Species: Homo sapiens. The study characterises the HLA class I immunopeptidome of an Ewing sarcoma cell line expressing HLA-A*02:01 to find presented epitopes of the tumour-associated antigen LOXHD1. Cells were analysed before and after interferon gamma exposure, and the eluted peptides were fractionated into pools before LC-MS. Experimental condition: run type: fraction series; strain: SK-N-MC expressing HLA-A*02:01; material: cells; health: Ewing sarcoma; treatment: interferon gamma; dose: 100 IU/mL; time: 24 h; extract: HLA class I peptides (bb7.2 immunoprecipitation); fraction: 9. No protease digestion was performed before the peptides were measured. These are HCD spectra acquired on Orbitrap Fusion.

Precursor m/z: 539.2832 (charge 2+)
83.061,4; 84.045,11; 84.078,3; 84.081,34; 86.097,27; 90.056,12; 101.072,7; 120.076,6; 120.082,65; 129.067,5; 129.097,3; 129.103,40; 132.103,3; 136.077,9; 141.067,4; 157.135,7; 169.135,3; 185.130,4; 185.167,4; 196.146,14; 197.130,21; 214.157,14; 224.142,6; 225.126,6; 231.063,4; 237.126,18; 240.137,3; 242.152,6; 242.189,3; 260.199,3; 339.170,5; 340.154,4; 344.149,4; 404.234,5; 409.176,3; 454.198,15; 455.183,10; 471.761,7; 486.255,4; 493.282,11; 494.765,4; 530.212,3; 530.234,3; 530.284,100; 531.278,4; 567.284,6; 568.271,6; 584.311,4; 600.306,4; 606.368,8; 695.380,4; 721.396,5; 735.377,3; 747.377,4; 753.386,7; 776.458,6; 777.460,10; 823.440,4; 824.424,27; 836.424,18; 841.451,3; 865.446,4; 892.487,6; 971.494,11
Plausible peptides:
1. QLDDLKGAFA, probability 99%
Monoisotopic mass: 1076.5502 Da | Precursor error: +1.5 ppm | Bonds covered: 6 of 9 | Species: Bos taurus | Neutral mass: 1076.552 Da | Order not shown by the fragments: Q1-L2, K6-A8
Fragment annotation: {"immonium Q-NH3": 84.045, "immonium K-NH3": 84.081, "immonium L/I": 86.097, "y1": 90.056, "a1": 101.072, "immonium F": 120.082, "int GA": 129.067, "a2": 214.157, "b2-H2O": 224.142, "b2-NH3": 225.126, "int DD": 231.063, "y2": 237.126, "b2": 242.152, "int LK": 242.189, "b3-H2O": 339.170, "b3-NH3": 340.154, "int LDD": 344.149, "int KGAF": 404.234, "b4-H2O": 454.198, "b4-NH3": 455.183, "b9-NH3++": 486.255, "y5": 493.282, "b9++": 494.765, "precursor-H2O++": 530.284, "b5-H2O": 567.284, "b5-NH3": 568.271, "y6": 606.368, "b6-H2O": 695.380, "y7": 721.396, "b7-NH3": 753.386, "b8-H2O": 823.440, "b8-NH3": 824.424, "y8": 836.424, "b8": 841.451, "b9-NH3": 971.494}